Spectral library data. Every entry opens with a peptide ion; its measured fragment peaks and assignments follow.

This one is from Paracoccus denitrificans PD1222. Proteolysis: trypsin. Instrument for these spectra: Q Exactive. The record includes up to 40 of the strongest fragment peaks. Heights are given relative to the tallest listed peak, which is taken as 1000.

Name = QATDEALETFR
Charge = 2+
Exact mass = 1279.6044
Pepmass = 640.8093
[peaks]
- 101.0716|221 [a1]
- 138.0553|162
- 154.0978|478
- 155.0816|499
- 172.1082|626 [a2]
- 175.1192|464 [y1]
- 182.0927|582 [b2-H2O]
- 183.0767|228 [b2-NH3]
- 200.1032|442 [b2]
- 217.0820|297 [internal TD]
- 219.0789|126
- 245.0771|315 [internal DE]
- 283.1400|151 [b3-H2O]
- 284.1238|209 [b3-NH3]
- 316.1140|128 [internal DEA]
- 322.1880|135 [y2]
- 335.1353|108
- 346.1247|168 [internal TDE]
- 353.1462|117
- 381.1407|234
- 398.1669|327 [b4-H2O]
- 399.1505|345 [b4-NH3]
- 399.2312|129
- 417.1624|113 [internal ATDE]
- 423.2353|474 [y3]
- 528.1950|242 [b5-NH3]
- 552.2778|655 [y4]
- 599.2320|117 [b6-NH3]
- 622.8005|307
- 631.8050|1000 [prec-H2O^2+]
- 632.8893|241
- 665.3620|794 [y5]
- 736.3991|947 [y6]
- 815.4546|108
- 847.4280|126 [y7-H2O]
- 865.4407|608 [y7]
- 883.5449|159
- 980.4667|428 [y8]
- 1081.5167|937 [y9]
- 1152.5510|161 [y10]
Chance of being right: 99%

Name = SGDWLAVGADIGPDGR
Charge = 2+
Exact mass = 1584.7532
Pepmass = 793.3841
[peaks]
- 110.0717|192
- 120.0811|113
- 129.1023|126
- 136.0758|352
- 147.1131|59
- 159.0918|532 [immonium W]
- 175.1191|223 [y1]
- 199.1077|64
- 199.1803|224
- 227.1020|54
- 227.1751|166
- 232.1403|334 [y2]
- 260.0877|138 [b3]
- 272.1758|109 [internal WL-CO]
- 300.1702|156 [internal WL]
- 418.1707|223 [a4]
- 444.2171|53 [y4]
- 446.1672|249 [b4]
- 472.2529|449
- 501.2422|247 [y5]
- 531.2584|120 [a5]
- 541.2410|101 [b5-H2O]
- 559.2484|202 [b5]
- 602.2940|109 [a6]
- 612.2803|148 [b6-H2O]
- 614.3278|359 [y6]
- 630.2894|249 [b6]
- 686.3464|168
- 729.3577|182 [b7]
- 786.3755|49 [b8]
- 799.4297|150
- 800.3974|164 [y8]
- 857.4124|1000 [b9]
- 956.4806|638 [y10]
- 1027.5189|806 [y11]
- 1036.5873|46
- 1140.6080|254 [y12]
- 1159.5759|106
- 1262.6904|116
- 1359.6724|55
Chance of being right: 99%

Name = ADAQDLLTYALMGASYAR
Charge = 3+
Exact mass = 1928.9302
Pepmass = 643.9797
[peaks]
- 136.0760|408 [immonium Y]
- 147.1129|60
- 157.1338|134 [internal AL-CO]
- 159.0768|43 [a2]
- 159.0920|84
- 169.1340|57
- 175.1191|139 [y1]
- 185.1287|112 [internal AL]
- 187.0716|84 [b2]
- 199.1809|67 [internal LL-CO]
- 217.1369|45
- 227.1748|44 [internal LL]
- 246.1570|51 [y2]
- 258.1089|41 [b3]
- 260.1973|49
- 315.1304|44 [internal DAQ]
- 409.2191|72 [y3]
- 416.2049|61
- 487.2373|59
- 496.2500|146 [y4]
- 519.2529|164
- 567.2891|164 [y5]
- 614.2785|58 [b6]
- 624.3107|1000 [y6]
- 632.3364|73
- 671.4450|65
- 717.3790|52
- 727.3670|43 [b7]
- 755.3506|496 [y7]
- 800.4986|42
- 810.3975|83 [b8-H2O]
- 818.4221|57
- 828.4113|57 [b8]
- 868.4344|171 [y8]
- 871.5283|106
- 939.4708|94 [y9]
- 973.4611|47 [b9-H2O]
- 991.4662|42 [b9]
- 1044.4952|49 [b10-H2O]
- 1062.5101|64 [b10]
Chance of being right: 90%

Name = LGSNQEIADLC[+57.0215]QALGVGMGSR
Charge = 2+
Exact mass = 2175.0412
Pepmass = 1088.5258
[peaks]
- 175.1194|126 [y1]
- 243.1086|85 [internal NQ]
- 258.1099|82 [internal QE]
- 319.1725|199 [y3]
- 354.1728|85
- 372.1497|59 [internal NQE]
- 372.1902|89 [b4]
- 450.2124|68 [y4]
- 459.1840|76 [internal SNQE]
- 483.2197|202 [b5-NH3]
- 500.2468|81 [b5]
- 507.2355|842 [y5]
- 516.2067|73
- 577.2267|70
- 584.2722|66
- 594.2516|96
- 595.2411|82
- 606.2980|168 [y6]
- 611.2782|106 [b6-H2O]
- 612.2634|241 [b6-NH3]
- 629.2915|198 [b6]
- 663.3258|774 [y7]
- 697.3560|73
- 714.3787|39 [a7]
- 724.3641|62 [b7-H2O]
- 725.3469|135 [b7-NH3]
- 742.3741|145 [b7]
- 776.4090|319 [y8]
- 813.4102|68 [b8]
- 847.4469|288 [y9]
- 911.4203|68 [b9-NH3]
- 928.4326|122 [b9]
- 975.5070|249 [y10]
- 1135.5347|556 [y11]
- 1248.6219|395 [y12]
- 1249.6079|226
- 1363.6499|586 [y13]
- 1434.6854|1000 [y14]
- 1547.7715|478 [y15]
- 1676.8242|213 [y16]
Chance of being right: 99%